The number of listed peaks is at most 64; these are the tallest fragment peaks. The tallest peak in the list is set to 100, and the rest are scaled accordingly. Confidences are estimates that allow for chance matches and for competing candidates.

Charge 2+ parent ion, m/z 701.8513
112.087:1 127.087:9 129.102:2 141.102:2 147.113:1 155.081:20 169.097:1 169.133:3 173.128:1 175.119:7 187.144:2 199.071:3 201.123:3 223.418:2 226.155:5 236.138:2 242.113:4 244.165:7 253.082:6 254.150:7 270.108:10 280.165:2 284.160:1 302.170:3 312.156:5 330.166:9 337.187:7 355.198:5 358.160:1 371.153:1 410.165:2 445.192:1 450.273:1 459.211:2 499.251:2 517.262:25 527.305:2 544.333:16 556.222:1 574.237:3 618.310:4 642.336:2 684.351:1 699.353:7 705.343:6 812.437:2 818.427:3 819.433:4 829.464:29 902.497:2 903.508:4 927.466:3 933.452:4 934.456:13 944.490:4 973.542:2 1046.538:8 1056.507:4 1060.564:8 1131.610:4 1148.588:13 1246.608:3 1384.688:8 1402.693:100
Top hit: (+42.01)-SSLEDLGDVNRR (very likely)
Modifications: acetylation on the N-terminus
Monoisotopic mass: 1401.6848 Da
Mass error: +2.3 ppm
Backbone bonds with an ion: 5 of 11
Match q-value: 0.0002
Protein match: 26S proteasome regulatory subunit 6A (BJF96_g5145, A0A2J8E0X6)
Position in protein: 2-13
Protein's organism: Verticillium dahliae
Neutral mass: 1401.688 Da
Residues whose order the peaks leave open: S1-L3, L6-D8, V9-R11
Fragment annotation: 112.087 -> immonium R-17, 175.119 -> y1, 199.071 -> b2-18, 302.170 -> a3, 312.156 -> b3-18, 330.166 -> b3, 358.160 -> LED internal, 445.192 -> SLED internal, 459.211 -> b4, 527.305 -> y4-17, 544.333 -> y4, 556.222 -> b5-18, 574.237 -> b5, 642.336 -> y5-17, 699.353 -> y6-17, 812.437 -> y7-17, 829.464 -> y7, 927.466 -> y8-17, 944.490 -> y8, 1056.507 -> y9-17, 1402.693 -> precursor

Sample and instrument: Sample source (organism): Verticillium dahliae JR2. enzyme=trypsin. The peptides were measured on Q Exactive HF. Fragment peaks have been charge-reduced to 1+ wherever their charge could be determined.